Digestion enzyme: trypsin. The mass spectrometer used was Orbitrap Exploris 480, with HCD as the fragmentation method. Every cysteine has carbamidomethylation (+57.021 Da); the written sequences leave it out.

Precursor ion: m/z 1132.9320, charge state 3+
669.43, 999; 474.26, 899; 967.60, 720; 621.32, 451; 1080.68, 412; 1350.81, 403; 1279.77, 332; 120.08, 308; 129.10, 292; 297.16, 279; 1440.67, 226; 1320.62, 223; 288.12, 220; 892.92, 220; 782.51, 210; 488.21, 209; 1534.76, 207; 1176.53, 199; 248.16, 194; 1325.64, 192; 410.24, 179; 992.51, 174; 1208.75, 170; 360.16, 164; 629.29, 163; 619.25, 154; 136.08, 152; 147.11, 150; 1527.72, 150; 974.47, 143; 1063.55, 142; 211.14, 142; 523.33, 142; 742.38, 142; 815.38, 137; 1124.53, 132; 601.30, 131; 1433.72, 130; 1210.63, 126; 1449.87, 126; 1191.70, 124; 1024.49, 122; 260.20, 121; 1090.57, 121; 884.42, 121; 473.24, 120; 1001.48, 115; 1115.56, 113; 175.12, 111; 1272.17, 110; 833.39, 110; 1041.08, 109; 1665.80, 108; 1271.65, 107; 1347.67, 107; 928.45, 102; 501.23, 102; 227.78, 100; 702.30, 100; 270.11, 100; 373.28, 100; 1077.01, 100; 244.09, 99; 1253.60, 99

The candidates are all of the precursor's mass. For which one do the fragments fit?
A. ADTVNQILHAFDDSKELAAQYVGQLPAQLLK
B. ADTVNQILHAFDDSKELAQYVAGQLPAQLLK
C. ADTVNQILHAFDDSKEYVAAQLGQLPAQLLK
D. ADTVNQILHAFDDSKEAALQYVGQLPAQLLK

Option C. The number of matched b and y ions is 18 for A, 18 for B, 24 for C and 19 for D.

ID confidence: confident, 99%
Peak annotations: immonium F (120.08); y1-H2O (129.10); immonium Y (136.08); y1 (147.11); LP internal (211.14); y2 (260.20); b3-H2O (270.11); b3 (288.12); PAQ internal (297.16); y3 (373.28); a5 (473.24); b5 (501.23); PAQLL internal (523.33); a6 (601.30); b6 (629.29); y6 (669.43); b7 (742.38); y7 (782.51); b16-NH3 2+ (884.42); b16 2+ (892.92); y9 (967.60); b17 2+ (974.47); b9 (992.51); b10 (1063.55); y10 (1080.68); y11-NH3 (1191.70); y11 (1208.75); b11 (1210.63); y23 2+ (1271.65); y12 (1279.77); b12 (1325.64); y13 (1350.81); b13 (1440.67); y14 (1449.87); b14 (1527.72)